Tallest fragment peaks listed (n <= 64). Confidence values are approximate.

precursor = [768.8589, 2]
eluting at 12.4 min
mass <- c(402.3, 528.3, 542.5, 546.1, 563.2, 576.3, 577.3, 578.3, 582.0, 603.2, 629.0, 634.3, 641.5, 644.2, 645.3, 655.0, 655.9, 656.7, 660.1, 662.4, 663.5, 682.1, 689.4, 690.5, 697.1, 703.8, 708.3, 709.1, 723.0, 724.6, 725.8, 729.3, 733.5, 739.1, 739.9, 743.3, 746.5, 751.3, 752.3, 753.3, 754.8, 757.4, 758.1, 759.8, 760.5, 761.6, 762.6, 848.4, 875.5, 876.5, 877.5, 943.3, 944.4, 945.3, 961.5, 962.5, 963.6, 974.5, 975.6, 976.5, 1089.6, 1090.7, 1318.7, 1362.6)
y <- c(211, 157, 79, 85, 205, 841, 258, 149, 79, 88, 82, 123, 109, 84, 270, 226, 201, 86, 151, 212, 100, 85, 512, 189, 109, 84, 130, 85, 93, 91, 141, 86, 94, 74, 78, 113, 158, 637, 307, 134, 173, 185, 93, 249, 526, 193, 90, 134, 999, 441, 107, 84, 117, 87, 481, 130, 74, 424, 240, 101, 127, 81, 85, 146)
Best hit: AFDNDVDALC[Propionamide]NLR [probable, 90%]
PTMs: propionamide on C10
Elemental formula: C64H101N19O23S
Monoisotopic mass: 1535.7038 Da
Precursor error: -0.4 ppm
Share of listed intensity explained: 62%
Backbone bonds with an ion: 10 of 12
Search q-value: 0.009
Species: Mus musculus
Observed mass: 1535.703 Da
Order taken from the database: D3-N4, N11-L12
Peak labels: 875.5 y7 | 576.3 y4 | 760.5 y6 | 689.4 y5 | 961.5 b9 | 876.5 y7 M+1 | 974.5 y8 | 645.3 b6-NH3 | 577.3 y4 M+1 | 759.8 p-H2O++ | 975.6 y8 M+1 | 662.4 b6 | 402.3 y3 | 563.2 b5 | 761.6 y6 M+1 | 690.5 y5 M+1 | 660.1 y11++ | 1362.6 b12 | 848.4 b8 | 962.5 b9 M+1 | 1089.6 y9 | 634.3 a6 | 944.4 b9-NH3 | 663.5 b6 M+1 | 733.5 y12++ | 945.3 b9-NH3 M+1 | 1318.7 y11 | 644.2 b6-H2O | 1090.7 y9 M+1

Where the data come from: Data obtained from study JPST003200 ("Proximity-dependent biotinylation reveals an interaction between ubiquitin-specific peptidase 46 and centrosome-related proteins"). The sample was prepared from Mus musculus. Sample conditions: strain: Neuro2a; material: cells; treatment: biotin; extract: streptavidin pull-down, SDS-PAGE gel slice, in-gel trypsin digest; method: nanoLC C18, LTQ-Orbitrap Velos Pro, data-dependent CID. The digesting enzyme was trypsin. Fragment masses are of low resolution, good to about 0.5 m/z.